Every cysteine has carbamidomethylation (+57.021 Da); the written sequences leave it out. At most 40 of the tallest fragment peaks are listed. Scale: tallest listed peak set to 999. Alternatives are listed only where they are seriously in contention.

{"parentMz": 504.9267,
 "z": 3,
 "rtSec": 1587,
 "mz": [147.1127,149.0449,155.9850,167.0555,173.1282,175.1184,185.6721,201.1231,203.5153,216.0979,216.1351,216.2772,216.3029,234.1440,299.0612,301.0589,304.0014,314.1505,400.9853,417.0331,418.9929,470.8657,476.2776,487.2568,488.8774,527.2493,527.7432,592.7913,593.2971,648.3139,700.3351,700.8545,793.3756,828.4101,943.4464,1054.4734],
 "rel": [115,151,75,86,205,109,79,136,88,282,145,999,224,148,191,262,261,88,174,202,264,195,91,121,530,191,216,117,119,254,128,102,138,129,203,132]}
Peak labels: 147.1127 y1, 173.1282 a2, 201.1231 b2, 216.1351 y2-H2O, 234.1440 y2, 476.2776 y4, 527.2493 y9-H2O^2, 527.7432 y9-NH3^2, 592.7913 y10^2, 593.2971 y10^2 13C, 648.3139 y11-NH3^2, 700.3351 y12^2, 828.4101 y7, 943.4464 y8, 1054.4734 y9-NH3
Rank 1: LSQIQDSQHEISK (0.99)
Modified residues: none
Chemical formula: C63H105N19O24
Calculated mass: 1511.7580 Da
Mass error: +0.2 ppm
Bonds covered: 8 of 12
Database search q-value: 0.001
Residues the ladder does not order: I4-Q5, S7-H9, E10-I11

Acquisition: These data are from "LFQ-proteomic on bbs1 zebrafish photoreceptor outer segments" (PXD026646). Species of origin: Danio rerio. Sample details: material: photoreceptor outer segments (retina); genotype: wild type sibling; time: adult, 5 months; extract: sucrose gradient enriched outer segments. The peptides come from proteins digested with trypsin. Run on Q Exactive HF, fragmented with HCD.